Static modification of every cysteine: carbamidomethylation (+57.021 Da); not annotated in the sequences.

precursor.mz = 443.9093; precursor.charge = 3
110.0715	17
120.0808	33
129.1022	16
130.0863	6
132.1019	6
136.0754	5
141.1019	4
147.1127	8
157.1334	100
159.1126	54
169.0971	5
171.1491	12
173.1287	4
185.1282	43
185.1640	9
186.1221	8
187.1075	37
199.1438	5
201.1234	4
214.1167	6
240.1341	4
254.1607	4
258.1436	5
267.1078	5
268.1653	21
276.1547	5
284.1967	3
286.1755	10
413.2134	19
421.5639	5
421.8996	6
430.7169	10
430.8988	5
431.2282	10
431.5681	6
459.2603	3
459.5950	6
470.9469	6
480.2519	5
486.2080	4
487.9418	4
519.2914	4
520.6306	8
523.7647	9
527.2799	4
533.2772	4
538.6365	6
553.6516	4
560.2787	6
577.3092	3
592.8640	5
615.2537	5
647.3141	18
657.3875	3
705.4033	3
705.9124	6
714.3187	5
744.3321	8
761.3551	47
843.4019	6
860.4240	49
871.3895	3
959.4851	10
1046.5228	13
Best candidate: ALVSVVNSFHEK (confidence 0.99)
Intensity explained: 80%
Bond coverage: 10 of 11
From protein: Nesprin-1 (SYNE1, Q8NF91)
Protein positions: 5147-5158
Observed mass: 1328.706 Da
Peaks accounted for: 110.0715 [imm(H)] | 120.0808 [imm(F)] | 129.1022 [y1-H2O] | 130.0863 [y1-NH3] | 147.1127 [y1] | 157.1334 [a2] | 159.1126 [int(VS-CO)] | 169.0971 [int(VS-H2O)] | 171.1491 [int(VV-CO)] | 185.1282 [b2] | 186.1221 [int(VN-CO)] | 187.1075 [int(VS)] | 199.1438 [int(VV)] | 214.1167 [int(VN)] | 258.1436 [y2-H2O] | 267.1078 [int(HE)] | 268.1653 [int(VSV-H2O)] | 276.1547 [y2] | 284.1967 [b3] | 286.1755 [int(VSV)] | 413.2134 [y3] | 430.7169 [y7++] | 480.2519 [y8++] | 486.2080 [int(NSFH)] | 523.7647 [y9++] | 560.2787 [y4] | 647.3141 [y5] | 744.3321 [y6-NH3] | 761.3551 [y6] | 843.4019 [y7-NH3] | 860.4240 [y7] | 959.4851 [y8] | 1046.5228 [y9]

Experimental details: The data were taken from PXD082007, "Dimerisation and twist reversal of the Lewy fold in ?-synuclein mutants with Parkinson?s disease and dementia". Sample source (organism): Homo sapiens. Sample conditions: material: brain; extract: sarkosyl-insoluble fraction; method: label-free LC-MS/MS, Q Exactive Plus. Proteins were proteolysed with trypsin. The fragmentation method was HCD.